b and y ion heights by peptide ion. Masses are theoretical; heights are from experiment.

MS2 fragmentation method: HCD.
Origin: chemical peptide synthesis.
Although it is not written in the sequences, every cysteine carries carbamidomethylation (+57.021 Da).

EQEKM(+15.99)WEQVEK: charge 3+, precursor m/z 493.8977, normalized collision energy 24
675.822 : 16 (y10 2+)
632.325 : 40 (y5)
611.792 : 74 (y9 2+)
547.271 : 71 (y8 2+)
503.282 : 100 (y4)
276.155 : 18 (y2)
258.108 : 14 (b2)
147.113 : 23 (y1)

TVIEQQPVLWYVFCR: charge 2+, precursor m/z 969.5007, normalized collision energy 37
1624.794 : 6 (y12)
1495.751 : 8 (y11)
1367.693 : 14 (y10)
1239.634 : 100 (y9)
1142.582 : 4 (y8)
1043.513 : 16 (y7)
930.429 : 23 (y6)
744.350 : 16 (y5)
581.286 : 9 (y4)
571.309 : 1 (b5)
482.218 : 10 (y3)
443.250 : 5 (b4)
335.150 : 5 (y2)
314.207 : 11 (b3)
201.123 : 33 (b2)
175.119 : 8 (y1)

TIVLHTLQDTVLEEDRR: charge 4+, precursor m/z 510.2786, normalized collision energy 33
862.950 : 2 (y14 2+)
806.408 : 41 (y13 2+)
737.878 : 100 (y12 2+)
687.355 : 42 (y11 2+)
646.353 : 2 (y16 3+)
630.813 : 18 (y10 2+)
608.659 : 11 (y15 3+)
575.636 : 8 (y14 3+)
566.783 : 17 (y9 2+)
537.941 : 67 (y13 3+)
509.270 : 26 (y8 2+)
458.746 : 6 (y7 2+)
446.247 : 2 (y3)
409.212 : 7 (y6 2+)
331.220 : 21 (y2)
223.627 : 3 (y3 2+)
215.139 : 23 (b2)
175.119 : 11 (y1)
166.114 : 34 (y2 2+)

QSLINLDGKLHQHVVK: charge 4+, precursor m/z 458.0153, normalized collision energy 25
860.510 : 3 (y7)
750.936 : 10 (y13 2+)
747.426 : 4 (y6)
694.394 : 50 (y12 2+)
637.372 : 41 (y11 2+)
610.367 : 5 (y5)
580.830 : 100 (y10 2+)
567.665 : 7 (y15 3+)
561.649 : 5 (b15 3+)
556.309 : 12 (b5)
538.654 : 9 (y14 3+)
523.317 : 51 (y9 2+)
500.960 : 37 (y13 3+)
494.806 : 4 (y8 2+)
482.309 : 5 (y4)
463.265 : 48 (y12 3+)
442.266 : 9 (b4)
430.759 : 10 (y7 2+)
425.251 : 31 (y11 3+)
387.556 : 8 (y10 3+)
374.217 : 4 (y6 2+)
349.214 : 26 (y9 3+)
345.250 : 4 (y3)
329.182 : 6 (b3)
305.687 : 3 (y5 2+)
246.181 : 10 (y2)
241.658 : 1 (y4 2+)
216.098 : 5 (b2)
173.128 : 10 (y3 2+)
147.113 : 24 (y1)

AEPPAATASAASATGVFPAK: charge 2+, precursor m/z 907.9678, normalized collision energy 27
1614.849 : 1 (y18)
1517.796 : 2 (y17)
1500.733 : 1 (b17)
1420.743 : 1 (y16)
1353.664 : 1 (b16)
1349.706 : 1 (y15)
1278.669 : 3 (y14)
1197.575 : 1 (b14)
1177.621 : 2 (y13)
1106.584 : 2 (y12)
1096.527 : 1 (b13)
1025.490 : 1 (b12)
1019.552 : 1 (y11)
948.515 : 1 (y10)
938.458 : 1 (b11)
877.478 : 1 (y9)
872.449 : 1 (y19 2+)
867.421 : 1 (b10)
807.928 : 100 (y18 2+)
796.384 : 1 (b9)
790.446 : 1 (y8)
759.402 : 1 (y17 2+)
719.409 : 1 (y7)
709.352 : 1 (b8)
638.314 : 1 (b7)
618.361 : 1 (y6)
561.340 : 1 (y5)
537.267 : 1 (b6)
466.230 : 1 (b5)
462.271 : 2 (y4)
395.193 : 1 (b4)
315.203 : 4 (y3)
298.140 : 1 (b3)
218.150 : 1 (y2)
201.087 : 1 (b2)
147.113 : 1 (y1)

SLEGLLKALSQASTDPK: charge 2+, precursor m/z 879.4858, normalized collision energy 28
1514.806 : 49 (b15)
1145.616 : 14 (y11)
1017.521 : 15 (y10)
946.484 : 9 (y9)
833.400 : 11 (y8)
812.488 : 6 (b8)
779.428 : 9 (y15 2+)
746.368 : 5 (y7)
714.906 : 10 (y14 2+)
613.356 : 7 (b6)
547.272 : 3 (y5)
500.271 : 9 (b5)
387.187 : 4 (b4)
244.166 : 100 (y2)
201.123 : 8 (b2)
147.113 : 7 (y1)